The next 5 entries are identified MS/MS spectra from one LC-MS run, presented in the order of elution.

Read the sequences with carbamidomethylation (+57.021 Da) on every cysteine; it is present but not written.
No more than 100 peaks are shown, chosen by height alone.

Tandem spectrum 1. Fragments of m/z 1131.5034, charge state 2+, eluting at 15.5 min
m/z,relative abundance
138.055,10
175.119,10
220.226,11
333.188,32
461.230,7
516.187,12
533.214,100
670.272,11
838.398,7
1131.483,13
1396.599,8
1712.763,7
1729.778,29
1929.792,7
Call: RTCDHPVPQHGGPSCAGDASR
Reliability: 90%
Cleavages seen: 5 of 20
Organism: Equus caballus
Neutral mass: 2260.992 Da
Annotation:
* 533.214 = b4
* 333.188 = y3
* 1729.778 = y17
* 516.187 = b4-NH3
* 670.272 = b5
* 175.119 = y1
* 1396.599 = y14
* 1712.763 = y17-NH3
* 1929.792 = b18

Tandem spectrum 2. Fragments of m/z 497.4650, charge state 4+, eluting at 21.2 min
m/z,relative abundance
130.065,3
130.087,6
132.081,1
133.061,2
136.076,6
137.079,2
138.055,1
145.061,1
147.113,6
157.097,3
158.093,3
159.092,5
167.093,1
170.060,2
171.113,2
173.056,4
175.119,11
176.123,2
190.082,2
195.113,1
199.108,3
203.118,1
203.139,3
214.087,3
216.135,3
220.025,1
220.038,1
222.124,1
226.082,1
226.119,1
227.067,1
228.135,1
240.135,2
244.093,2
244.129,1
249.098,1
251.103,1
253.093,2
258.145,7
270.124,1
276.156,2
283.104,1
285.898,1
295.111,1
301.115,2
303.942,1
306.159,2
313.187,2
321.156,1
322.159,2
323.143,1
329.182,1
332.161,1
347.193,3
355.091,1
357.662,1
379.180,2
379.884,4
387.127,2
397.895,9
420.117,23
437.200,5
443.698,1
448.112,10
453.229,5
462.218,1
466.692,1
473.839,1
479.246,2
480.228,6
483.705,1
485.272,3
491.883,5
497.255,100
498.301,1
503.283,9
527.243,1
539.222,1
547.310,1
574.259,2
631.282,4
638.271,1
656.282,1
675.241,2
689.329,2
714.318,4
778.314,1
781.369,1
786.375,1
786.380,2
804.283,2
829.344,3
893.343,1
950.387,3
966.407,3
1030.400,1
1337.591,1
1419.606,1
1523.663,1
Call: VGDQWDKQHDM[Oxidation]GHMMR
Reliability: 99%
Cleavages seen: 9 of 15
Organism: Equus caballus
Neutral mass: 1985.831 Da
Annotation:
* 175.119 = y1
* 159.092 = Imm-W
* 437.200 = y3
* 714.318 = y6-CH4SO
* 631.282 = y5
* 829.344 = y7-CH4SO
* 157.097 = b2
* 158.093 = y1-NH3
* 966.407 = y8-CH4SO
* 176.123 = y1 13C
* 306.159 = y2
* 574.259 = y4
* 244.129 = a3
* 1337.591 = y11-CH4SO
* 778.314 = y6
* 893.343 = y7
* 1523.663 = y12-CH4SO
* 1030.400 = y8

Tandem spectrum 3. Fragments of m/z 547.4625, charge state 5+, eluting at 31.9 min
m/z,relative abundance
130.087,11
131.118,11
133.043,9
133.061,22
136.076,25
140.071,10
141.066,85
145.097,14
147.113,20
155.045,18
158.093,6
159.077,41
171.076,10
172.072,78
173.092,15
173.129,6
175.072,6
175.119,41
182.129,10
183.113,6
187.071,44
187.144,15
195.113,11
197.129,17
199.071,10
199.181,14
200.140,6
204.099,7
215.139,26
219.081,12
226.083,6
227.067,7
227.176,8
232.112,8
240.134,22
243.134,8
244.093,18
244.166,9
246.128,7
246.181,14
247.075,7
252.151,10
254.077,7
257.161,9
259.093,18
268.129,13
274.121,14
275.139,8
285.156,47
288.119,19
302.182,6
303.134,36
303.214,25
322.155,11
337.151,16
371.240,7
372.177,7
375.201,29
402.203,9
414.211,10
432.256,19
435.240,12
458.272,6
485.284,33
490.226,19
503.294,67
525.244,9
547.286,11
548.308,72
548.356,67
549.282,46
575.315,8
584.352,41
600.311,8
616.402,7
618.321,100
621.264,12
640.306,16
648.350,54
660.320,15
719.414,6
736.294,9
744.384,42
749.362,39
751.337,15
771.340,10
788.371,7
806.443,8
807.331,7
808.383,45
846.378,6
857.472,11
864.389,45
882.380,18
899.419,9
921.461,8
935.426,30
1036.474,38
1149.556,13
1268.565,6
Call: ADQGAERPEMKEEILTADMDAERK
Reliability: 90%
Cleavages seen: 11 of 23
Organism: Equus caballus
Neutral mass: 2732.276 Da
Annotation:
* 618.321 = y5
* 503.294 = y4
* 864.389 = y7
* 187.071 = b2
* 159.077 = a2
* 749.362 = y6
* 1036.474 = y9
* 485.284 = y4-H2O
* 935.426 = y8
* 303.214 = y2
* 147.113 = y1
* 288.119 = internal-TAD
* 432.256 = y3
* 1149.556 = y10
* 130.087 = y1-NH3
* 414.211 = internal-GAER
* 252.151 = y4^2
* 600.311 = y5-H2O
* 372.177 = internal-EEI
* 846.378 = y7-H2O
Probably mixed in: GNLCVNLM[Oxidation]R, charge 2, m/z 546.77; its peaks: b2 172.072, y1 175.119, b3 285.156, y2 322.155, y3 435.240, y4 549.282, y5 648.350, y6 808.383, y7 921.461

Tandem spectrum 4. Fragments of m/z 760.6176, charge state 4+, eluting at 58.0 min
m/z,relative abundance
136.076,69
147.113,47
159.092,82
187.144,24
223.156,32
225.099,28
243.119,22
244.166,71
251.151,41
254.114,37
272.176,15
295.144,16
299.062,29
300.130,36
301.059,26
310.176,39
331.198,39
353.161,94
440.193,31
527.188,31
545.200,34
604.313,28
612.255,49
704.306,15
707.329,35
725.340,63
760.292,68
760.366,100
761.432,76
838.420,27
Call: HLCGGSIIGNQWILTAAHCFDEVESPK
Reliability: 90%
Cleavages seen: 8 of 26
Organism: Equus caballus
Neutral mass: 3038.441 Da
Annotation:
* 159.092 = Imm-W
* 244.166 = y2
* 725.340 = b7
* 612.255 = b6
* 147.113 = y1
* 251.151 = b2
* 331.198 = y3
* 254.114 = b5-H2O^2
* 300.130 = internal-GNQ
* 707.329 = b7-H2O
* 223.156 = a2
* 440.193 = y11^3
* 838.420 = b8

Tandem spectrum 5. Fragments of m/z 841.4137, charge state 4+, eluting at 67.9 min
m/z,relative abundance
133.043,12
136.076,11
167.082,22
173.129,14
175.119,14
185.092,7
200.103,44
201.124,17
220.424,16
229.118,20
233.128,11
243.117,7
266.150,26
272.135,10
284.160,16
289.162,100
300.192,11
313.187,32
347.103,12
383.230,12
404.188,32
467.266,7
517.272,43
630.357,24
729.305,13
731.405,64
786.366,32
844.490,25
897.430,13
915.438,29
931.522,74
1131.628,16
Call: VETDAQTGLPSVVLGECSDDSASISLTLLDNR
Reliability: 90%
Cleavages seen: 11 of 31
Neutral mass: 3361.626 Da
Annotation:
* 289.162 = y2
* 931.522 = y8
* 731.405 = y6
* 200.103 = internal-AQ
* 517.272 = y4
* 404.188 = y3
* 915.438 = b9
* 266.150 = internal-PSV-H2O
* 844.490 = y7
* 630.357 = y5
* 167.082 = internal-PS-H2O
* 229.118 = b2
* 201.124 = a2
* 1131.628 = y10
* 284.160 = internal-PSV
* 175.119 = y1
* 897.430 = b9-H2O
* 347.103 = internal-GEC
* 383.230 = internal-PSVV
* 133.043 = Imm-C(cam)
* 272.135 = y2-NH3
* 185.092 = internal-PS

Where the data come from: Sample from Equus caballus. The sample: material: synovial fluid; health: osteochondrosis; extract: ProteoMiner low-abundance protein enrichment, on-bead tryptic digest. The proteins had been digested by trypsin. Source instrument: Q Exactive.